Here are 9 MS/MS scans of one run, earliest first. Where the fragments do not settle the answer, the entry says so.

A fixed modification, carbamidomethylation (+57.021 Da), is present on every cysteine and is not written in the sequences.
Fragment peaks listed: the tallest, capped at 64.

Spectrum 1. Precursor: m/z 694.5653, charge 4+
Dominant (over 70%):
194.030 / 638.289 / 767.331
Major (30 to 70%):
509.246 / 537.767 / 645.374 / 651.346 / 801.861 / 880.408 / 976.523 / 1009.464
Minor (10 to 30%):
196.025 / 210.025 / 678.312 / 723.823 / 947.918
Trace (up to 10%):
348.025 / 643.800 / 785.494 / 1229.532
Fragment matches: 509.246 is y4; 638.289 is y5; 767.331 is y6; 880.408 is y7; 1009.464 is y8; 1229.532 is y10; 537.767 is b9²⁺; 643.800 is b11²⁺; 723.823 is b12²⁺; 801.861 is b14²⁺; 947.918 is b16²⁺
Leading candidate: HKLHICGNNPDCVGYEIEEGNYR as its M+1 isotope
Confidence: 0.90
Alternative assignments: none close
Protein: DNA topoisomerase 1 (topA, Q88KZ9)
Protein positions: 681-703

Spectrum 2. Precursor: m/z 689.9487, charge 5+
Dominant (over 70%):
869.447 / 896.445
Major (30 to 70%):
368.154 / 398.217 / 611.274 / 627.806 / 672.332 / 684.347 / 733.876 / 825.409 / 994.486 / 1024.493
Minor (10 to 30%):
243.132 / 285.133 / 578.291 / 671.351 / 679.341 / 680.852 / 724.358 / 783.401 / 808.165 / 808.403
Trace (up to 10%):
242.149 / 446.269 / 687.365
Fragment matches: 687.365 is y6; 627.806 is y11²⁺; 684.347 is y12²⁺; 733.876 is y13²⁺; 783.401 is y7-H2O
Leading candidate: SQVTCRYEN[Deamidated]GKVVGIDAVVLSTQHNPEVSQK as its M+2 isotope
Confidence: 0.55
Alternative assignments: none close

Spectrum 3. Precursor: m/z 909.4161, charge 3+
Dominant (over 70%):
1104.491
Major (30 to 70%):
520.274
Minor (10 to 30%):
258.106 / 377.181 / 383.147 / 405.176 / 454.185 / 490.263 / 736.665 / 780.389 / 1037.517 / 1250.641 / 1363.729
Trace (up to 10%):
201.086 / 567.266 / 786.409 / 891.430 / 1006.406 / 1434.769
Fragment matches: 1006.406 is y9; 1104.491 is y22²⁺; 201.086 is b2; 258.106 is b3; 405.176 is b4; 377.181 is a4
Leading candidate: AEGFLPGGASLHGVMSAHGPDAETCEK as its M+1 isotope
Confidence: 0.60
Alternative assignments: none close

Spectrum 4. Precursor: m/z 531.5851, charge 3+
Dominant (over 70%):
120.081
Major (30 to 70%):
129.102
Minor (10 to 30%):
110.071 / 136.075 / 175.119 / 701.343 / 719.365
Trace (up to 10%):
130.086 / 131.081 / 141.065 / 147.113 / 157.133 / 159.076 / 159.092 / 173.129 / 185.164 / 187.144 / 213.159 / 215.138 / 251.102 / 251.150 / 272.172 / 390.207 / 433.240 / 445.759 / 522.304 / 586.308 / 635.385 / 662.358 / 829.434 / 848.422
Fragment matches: 147.113 is y1; 433.240 is y4; 719.365 is y7; 159.076 is b2; 129.102 is y1-H2O; 130.086 is y1-NH3; 848.422 is y8-H2O; 141.065 is b2-H2O; 131.081 is a2; 120.081 is immonium F; 136.075 is immonium Y
Leading candidate: GTDYAAFFGTQSAQK as its M+1 isotope
Confidence: 0.90
Alternative assignments: none close
Protein: Uricase/urate oxidase (puuD, Q88IA0)
Protein positions: 361-375

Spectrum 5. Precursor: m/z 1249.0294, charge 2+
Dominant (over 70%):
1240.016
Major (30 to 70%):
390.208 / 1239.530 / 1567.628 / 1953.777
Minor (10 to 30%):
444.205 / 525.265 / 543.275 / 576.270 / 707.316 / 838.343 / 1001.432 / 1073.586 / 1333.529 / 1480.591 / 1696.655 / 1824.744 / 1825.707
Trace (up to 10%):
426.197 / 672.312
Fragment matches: 390.208 is y4; 576.270 is y6; 707.316 is y7; 838.343 is y8; 1001.432 is y9; 1333.529 is y12; 1480.591 is y13; 1567.628 is y14; 1696.655 is y15; 1824.744 is y16; 1953.777 is y17; 444.205 is b4; 543.275 is b5; 672.312 is b6; 426.197 is b4-H2O; 525.265 is b5-H2O; 1239.530 is prec-H2O²⁺; 1240.016 is prec-NH3²⁺
Leading candidate: EGKEVEQESFNSMYMMADSGAR as its M+1 isotope
Confidence: 0.99
Alternative assignments: none close
Protein: DNA-directed RNA polymerase subunit beta' (rpoC, Q88QP1)
Protein positions: 710-731

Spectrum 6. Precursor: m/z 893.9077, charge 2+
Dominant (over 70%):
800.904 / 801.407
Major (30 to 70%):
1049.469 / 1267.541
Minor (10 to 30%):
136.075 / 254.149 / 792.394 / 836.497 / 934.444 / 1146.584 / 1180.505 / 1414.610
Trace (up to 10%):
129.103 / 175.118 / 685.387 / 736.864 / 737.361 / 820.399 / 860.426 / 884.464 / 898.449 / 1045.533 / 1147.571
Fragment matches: 175.118 is y1; 820.399 is y7; 934.444 is y8; 1049.469 is y9; 1180.505 is y10; 1267.541 is y11; 1414.610 is y12; 254.149 is b3-H2O
Leading candidate: ATVTFSMN[Deamidated]NSEMNAIR
Confidence: 0.80
Alternative assignments: ATVTFSMNN[Deamidated]SEMNAIR 0.05
These differ only in where the modification sits.
Protein: Inactive transglutaminase fused to 7 transmembrane helices (PP_2331, Q88KF9)
Protein positions: 270-285

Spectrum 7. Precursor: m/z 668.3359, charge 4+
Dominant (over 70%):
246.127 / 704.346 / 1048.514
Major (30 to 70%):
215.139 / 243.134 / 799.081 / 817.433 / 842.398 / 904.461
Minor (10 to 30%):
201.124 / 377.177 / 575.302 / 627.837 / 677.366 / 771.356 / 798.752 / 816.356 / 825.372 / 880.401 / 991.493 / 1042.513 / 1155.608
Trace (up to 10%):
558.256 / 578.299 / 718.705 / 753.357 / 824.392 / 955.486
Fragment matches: 1042.513 is y9; 1155.608 is y10; 578.299 is y10²⁺; 627.837 is y11²⁺; 677.366 is y12²⁺; 991.493 is y18²⁺; 799.081 is y22³⁺; 816.356 is b7; 558.256 is b10²⁺; 246.127 is a2
Leading candidate: CLAERGELGEAQ[Deamidated]VVLDAVKTDEHK as its M+2 isotope
Confidence: 0.75
Alternative assignments: CLAERGELGEAQVVLDAVKTDEHK as its M+3 isotope 0.15
The extra dalton could be deamidation or an isotope peak.
Protein: Thioredoxin (trx, Q88QI2)
Protein positions: 163-186

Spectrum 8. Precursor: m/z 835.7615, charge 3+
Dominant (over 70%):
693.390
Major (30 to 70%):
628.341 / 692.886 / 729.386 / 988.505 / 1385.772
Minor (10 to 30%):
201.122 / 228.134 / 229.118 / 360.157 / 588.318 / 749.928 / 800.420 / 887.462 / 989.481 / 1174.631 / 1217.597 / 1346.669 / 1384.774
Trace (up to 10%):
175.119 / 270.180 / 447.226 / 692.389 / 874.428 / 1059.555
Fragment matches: 175.119 is y1; 628.341 is y5; 729.386 is y6; 800.420 is y7; 887.462 is y8; 988.505 is y9; 1059.555 is y10; 229.118 is b2; 360.157 is b3; 1346.669 is b12; 201.122 is a2; 228.134 is int QV
Leading candidate: DLMLGITPKDFDVATSATPEQVR as its M+1 isotope
Confidence: 0.90
Alternative assignments: none close
Protein: Poly(A) polymerase I (pcnB, Q88DX1)
Protein positions: 65-87

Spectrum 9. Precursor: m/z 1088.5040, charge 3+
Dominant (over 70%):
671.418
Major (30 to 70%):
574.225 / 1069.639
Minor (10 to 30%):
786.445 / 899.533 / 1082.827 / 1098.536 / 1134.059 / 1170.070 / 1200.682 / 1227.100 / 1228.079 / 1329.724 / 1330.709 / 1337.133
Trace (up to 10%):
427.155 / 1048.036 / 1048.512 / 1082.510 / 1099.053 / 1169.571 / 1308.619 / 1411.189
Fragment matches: 671.418 is y6; 786.445 is y7; 899.533 is y8; 1069.639 is y10; 1200.682 is y11; 1329.724 is y12; 1098.536 is y20²⁺; 1134.059 is y21²⁺; 1169.571 is y22²⁺; 1227.100 is y23²⁺; 1308.619 is y24²⁺; 1337.133 is y25²⁺; 427.155 is b5-NH3; 574.225 is b6-NH3; 1082.510 is prec-H2O³⁺; 1082.827 is prec-NH3³⁺; 1170.070 is y22²⁺ isotope
Leading candidate: QGSGNFGYN[Deamidated]AATGEYGDMIEMGILDPAKVTR
Confidence: 0.80
Alternative assignments: none close

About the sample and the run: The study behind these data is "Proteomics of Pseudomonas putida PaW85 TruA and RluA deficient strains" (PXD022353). The specimen is from Pseudomonas putida KT2440. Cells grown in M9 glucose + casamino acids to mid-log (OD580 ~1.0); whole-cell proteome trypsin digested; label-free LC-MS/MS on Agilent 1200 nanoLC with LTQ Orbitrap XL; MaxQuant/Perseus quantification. Sample details: strain: PaW85 (KT2440 isogenic); material: whole cells; genotype: wild type; medium: M9 glucose + casamino acids; time: mid-log phase. The enzyme used for digestion was trypsin. Which instrument? LTQ Orbitrap XL.